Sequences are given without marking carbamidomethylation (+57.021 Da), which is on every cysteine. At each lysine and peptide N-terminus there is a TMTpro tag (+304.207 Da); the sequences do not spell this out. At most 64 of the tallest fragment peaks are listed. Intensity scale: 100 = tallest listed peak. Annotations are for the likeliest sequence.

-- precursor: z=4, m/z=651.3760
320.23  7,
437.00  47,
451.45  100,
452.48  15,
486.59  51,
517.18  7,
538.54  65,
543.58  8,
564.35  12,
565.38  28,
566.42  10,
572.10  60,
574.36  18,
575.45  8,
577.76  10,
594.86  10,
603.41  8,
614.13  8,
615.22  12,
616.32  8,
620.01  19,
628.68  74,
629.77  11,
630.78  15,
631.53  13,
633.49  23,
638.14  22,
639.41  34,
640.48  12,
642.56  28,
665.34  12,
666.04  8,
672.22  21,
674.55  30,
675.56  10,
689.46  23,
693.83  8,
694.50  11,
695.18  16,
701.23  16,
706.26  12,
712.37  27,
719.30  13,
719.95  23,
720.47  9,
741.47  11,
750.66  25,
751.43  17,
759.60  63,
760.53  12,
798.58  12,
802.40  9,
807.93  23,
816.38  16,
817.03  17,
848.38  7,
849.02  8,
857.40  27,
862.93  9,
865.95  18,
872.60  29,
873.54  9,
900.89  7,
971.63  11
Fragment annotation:
y1 +K	451.45
y2 +S	538.54
y3 +T	639.41
y3(2+)	320.23
y4 +Y	802.40
y9(2+)	674.55
b5	872.60
b6 +V	971.63
b6(2+)	486.59
b7(2+) +N	543.58
b8(2+) +G	572.10
b9(2+) +I	628.68
b10(2+) +S	672.22
b4 or y11(2+)	759.60
y13(2+) or b13(2+)	865.95
y1 M+1	452.48
y3 M+1	640.48
ID: VLELIVNGISINCAYTSK
Reliability: confident, 99%
Alternative assignments: none found
Calculated mass: 2601.4697 Da; Mass error: +2.0 ppm; Explained intensity: 46%; Bond coverage: 10 of 17; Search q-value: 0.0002; Source protein: Plasma membrane calcium-transporting ATPase 4 (Atp2b4, Q6Q477); Organism: Mus musculus; Observed mass: 2601.475 Da

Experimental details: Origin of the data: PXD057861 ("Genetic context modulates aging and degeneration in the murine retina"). Sample from Mus musculus. Experimental condition: material: retina; mixed conditions: nine mouse strains at 4, 12 and 18 months, both sexes, plus pooled carrier channel. The proteins underwent trypsin digestion. MS instrument: Orbitrap Eclipse | fragmentation: CID. Fragment masses are of low resolution, good to about 0.5 m/z.